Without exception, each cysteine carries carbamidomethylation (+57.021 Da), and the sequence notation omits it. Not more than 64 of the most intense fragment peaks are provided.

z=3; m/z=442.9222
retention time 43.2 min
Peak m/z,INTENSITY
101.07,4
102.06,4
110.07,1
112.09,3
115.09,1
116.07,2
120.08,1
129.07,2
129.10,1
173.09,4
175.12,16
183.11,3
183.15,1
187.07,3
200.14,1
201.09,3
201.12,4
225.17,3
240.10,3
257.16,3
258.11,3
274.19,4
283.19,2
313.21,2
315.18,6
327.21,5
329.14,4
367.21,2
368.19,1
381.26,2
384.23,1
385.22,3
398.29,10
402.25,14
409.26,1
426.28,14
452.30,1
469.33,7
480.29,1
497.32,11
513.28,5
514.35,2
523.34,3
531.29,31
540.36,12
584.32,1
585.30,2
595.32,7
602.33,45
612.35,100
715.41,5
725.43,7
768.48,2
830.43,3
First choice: RLGVADIAEQVR
Confidence: 0.99
Elemental formula: C56H99N19O18; Share of listed intensity explained: 84%; Cleavages seen: 9 of 11; Neutral mass: 1325.745 Da; Residues whose order the peaks leave open: R1-G3
Peaks accounted for:
- 102.06: immonium E
- 112.09: immonium R-NH3
- 173.09: internal-AE-CO
- 175.12: y1
- 187.07: internal-AD
- 201.09: internal-AE
- 240.10: internal-EQ-H2O
- 257.16: y2-NH3
- 258.11: internal-EQ
- 274.19: y2
- 327.21: b3
- 329.14: internal-AEQ
- 384.23: y3-H2O
- 385.22: y3-NH3
- 398.29: a4
- 402.25: y3
- 409.26: b4-NH3
- 426.28: b4
- 469.33: a5
- 480.29: b5-NH3
- 497.32: b5
- 513.28: y4-H2O
- 531.29: y4
- 584.32: y5-H2O
- 585.30: y5-NH3
- 595.32: b6-NH3
- 602.33: y5
- 612.35: b6
- 715.41: y6
- 725.43: b7
- 830.43: y7

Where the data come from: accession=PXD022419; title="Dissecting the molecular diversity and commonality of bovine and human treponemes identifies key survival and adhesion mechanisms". Proteins were proteolysed with trypsin. Mass spectrometer: Q Exactive.